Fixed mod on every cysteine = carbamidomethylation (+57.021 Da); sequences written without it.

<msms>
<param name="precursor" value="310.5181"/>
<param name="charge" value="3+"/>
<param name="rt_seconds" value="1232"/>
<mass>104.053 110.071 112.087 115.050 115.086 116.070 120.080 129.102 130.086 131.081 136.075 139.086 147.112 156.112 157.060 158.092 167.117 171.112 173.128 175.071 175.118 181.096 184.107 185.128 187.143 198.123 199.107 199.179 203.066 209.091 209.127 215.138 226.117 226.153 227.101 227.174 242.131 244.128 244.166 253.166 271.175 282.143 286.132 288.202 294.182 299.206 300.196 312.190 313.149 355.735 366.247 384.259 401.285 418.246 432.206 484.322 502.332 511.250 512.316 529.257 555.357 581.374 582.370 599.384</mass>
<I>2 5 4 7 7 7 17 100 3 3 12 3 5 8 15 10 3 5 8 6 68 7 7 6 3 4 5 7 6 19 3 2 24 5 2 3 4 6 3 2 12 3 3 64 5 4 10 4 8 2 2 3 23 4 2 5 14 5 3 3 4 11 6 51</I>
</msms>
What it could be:
1. SDKPTLIR (confidence 99%)
Chemical formula: C40H72N12O13
Precursor mass error: -1.8 ppm
Matched intensity: 53%
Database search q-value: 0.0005
Source protein: Transketolase (DASC09_018820, A0AAV5QIC9)
Position in protein: 234-241
Matched peaks: y1 (175.118); y2 (288.202); y5 (599.384); y3 (401.285); y4 (502.332); y2-NH3 (271.175); y5-H2O (581.374); y1-NH3 (158.092); y5(2+) (300.196); b3-H2O (313.149); int PT-H2O (181.096); int LI-CO (199.179); a2 (175.071); b2 (203.066); int DK (244.128); int PT-CO (171.112); b5-H2O (511.250); int PT (199.107); int PTL-H2O (294.182); int KP (226.153); y4-H2O (484.322); Imm-R-NH3 (112.087); int PTL (312.190); b5 (529.257); int TL-CO (187.143); int LI (227.174); y3-NH3 (384.259); int TL (215.138)

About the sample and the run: Digestion of the proteins employed trypsin. Note that the data were acquired on Q Exactive with HCD fragmentation.